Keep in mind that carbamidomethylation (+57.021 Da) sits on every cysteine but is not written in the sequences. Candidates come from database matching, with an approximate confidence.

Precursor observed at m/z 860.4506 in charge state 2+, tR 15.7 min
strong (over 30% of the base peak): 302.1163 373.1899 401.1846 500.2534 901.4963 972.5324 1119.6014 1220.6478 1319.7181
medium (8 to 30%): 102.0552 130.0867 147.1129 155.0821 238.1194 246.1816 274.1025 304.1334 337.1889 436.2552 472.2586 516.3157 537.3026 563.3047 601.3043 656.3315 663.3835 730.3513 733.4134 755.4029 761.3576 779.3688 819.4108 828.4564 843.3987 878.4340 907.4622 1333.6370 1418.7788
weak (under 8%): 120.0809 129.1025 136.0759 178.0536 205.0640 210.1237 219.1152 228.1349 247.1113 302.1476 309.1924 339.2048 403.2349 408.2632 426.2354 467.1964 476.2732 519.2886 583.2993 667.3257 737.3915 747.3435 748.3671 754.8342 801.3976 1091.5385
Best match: PGM[Oxidation]VVTFAPAGLSTEVK (99%)
Formula: C77H126N18O24S; Calculated mass: 1718.8913 Da; Precursor error: -2.7 ppm; Share of listed intensity explained: 82%; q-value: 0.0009; Stretches of unproven order: P1-G2, P9-A10, G11-L12, T14-E15
Fragment assignments: y1 at 147.1129, y2 at 246.1816, y4 at 476.2732, y5 at 563.3047, y7 at 733.4134, y9 at 901.4963, y10 at 972.5324, y11 at 1119.6014, y12 at 1220.6478, y13 at 1319.7181, y14 at 1418.7788, b2 at 155.0821, b3 at 302.1163, b4 at 401.1846, b5 at 500.2534, b6 at 601.3043, b7 at 748.3671, b8 at 819.4108, y1-H2O at 129.1025, y1-NH3 at 130.0867, b3-CH4SO at 238.1194, b4-CH4SO at 337.1889, b5-CH4SO at 436.2552, b6-CH4SO at 537.3026, b6-H2O at 583.2993, b7-H2O at 730.3513, b8-CH4SO at 755.4029, b8-H2O at 801.3976, a4 at 373.1899, a5 at 472.2586, precursor-CH4SO^2 at 828.4564, internal-GM[Oxidation] at 205.0640, internal-M[Oxidation]V-CO at 219.1152, internal-M[Oxidation]V at 247.1113, internal-GM[Oxidation]V at 304.1334, internal-PAGL at 339.2048, internal-PAGLS at 426.2354, immonium E at 102.0552, immonium F at 120.0809

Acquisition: Species listed for the study: Dictyostelium discoideum and Salmonella enterica subsp. enterica serovar Typhimurium str. 14028S. Conditions of this sample: fraction: gel slice 1. Cleavage enzyme: trypsin. Acquisition details: instrument Q Exactive, fragmentation HCD.